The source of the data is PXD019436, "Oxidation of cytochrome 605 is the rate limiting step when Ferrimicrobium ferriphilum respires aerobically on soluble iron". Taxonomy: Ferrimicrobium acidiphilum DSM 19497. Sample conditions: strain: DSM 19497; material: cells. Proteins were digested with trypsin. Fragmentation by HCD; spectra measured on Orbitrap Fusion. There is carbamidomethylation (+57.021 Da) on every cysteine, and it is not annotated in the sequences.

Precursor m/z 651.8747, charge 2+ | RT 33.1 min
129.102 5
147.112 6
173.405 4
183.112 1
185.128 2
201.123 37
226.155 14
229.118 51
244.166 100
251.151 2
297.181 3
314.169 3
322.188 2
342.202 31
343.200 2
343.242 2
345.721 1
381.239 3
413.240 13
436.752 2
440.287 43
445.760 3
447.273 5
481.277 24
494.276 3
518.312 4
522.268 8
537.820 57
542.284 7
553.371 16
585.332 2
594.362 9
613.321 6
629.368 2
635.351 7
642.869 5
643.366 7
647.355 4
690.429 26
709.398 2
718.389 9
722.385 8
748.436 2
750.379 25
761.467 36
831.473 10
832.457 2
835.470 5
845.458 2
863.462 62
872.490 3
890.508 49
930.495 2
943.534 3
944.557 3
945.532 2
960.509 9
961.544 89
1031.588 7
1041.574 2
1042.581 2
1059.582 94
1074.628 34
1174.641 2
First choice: DLLAQ[Deamidated]AHLPVPK (firm, 99%)
Modified residues: deamidation on Q5; Elemental formula: C60H99N15O17; Calculated mass: 1301.7343 Da; Error: +0.4 ppm; Matched intensity: 92%; Backbone bonds with an ion: 11 of 11; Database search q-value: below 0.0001; Precursor neutral mass: 1301.735 Da; Order not shown by the fragments: none
Annotated peaks:
129.102 5 y1-H2O
147.112 6 y1
173.405 4 ?
183.112 1 ?
185.128 2 LA internal
201.123 37 a2
226.155 14 y2-H2O
229.118 51 b2
244.166 100 y2
251.151 2 HL internal
297.181 3 ?
314.169 3 LAQ[Deamidated] internal
322.188 2 AHL internal
342.202 31 b3
343.200 2 ?
343.242 2 ?
345.721 1 y6^2+
381.239 3 y7^2+
413.240 13 b4
436.752 2 ?
440.287 43 y4
445.760 3 y8^2+
447.273 5 HLPV internal
481.277 24 y9^2+
494.276 3 ?
518.312 4 ?
522.268 8 ?
537.820 57 y10^2+
542.284 7 b5
553.371 16 y5
585.332 2 ?
594.362 9 y11^2+
613.321 6 b6
629.368 2 ?
635.351 7 ?
642.869 5 prec-H2O^2+
643.366 7 prec-NH3^2+
647.355 4 ?
690.429 26 y6
709.398 2 ?
718.389 9 ?
722.385 8 a7
748.436 2 ?
750.379 25 b7
761.467 36 y7
831.473 10 ?
832.457 2 ?
835.470 5 a8
845.458 2 b8-H2O
863.462 62 b8
872.490 3 ?
890.508 49 y8
930.495 2 ?
943.534 3 ?
944.557 3 ?
945.532 2 ?
960.509 9 b9
961.544 89 y9
1031.588 7 a10
1041.574 2 b10-H2O
1042.581 2 b10-H2O isotope
1059.582 94 b10
1074.628 34 y10
1174.641 2 ?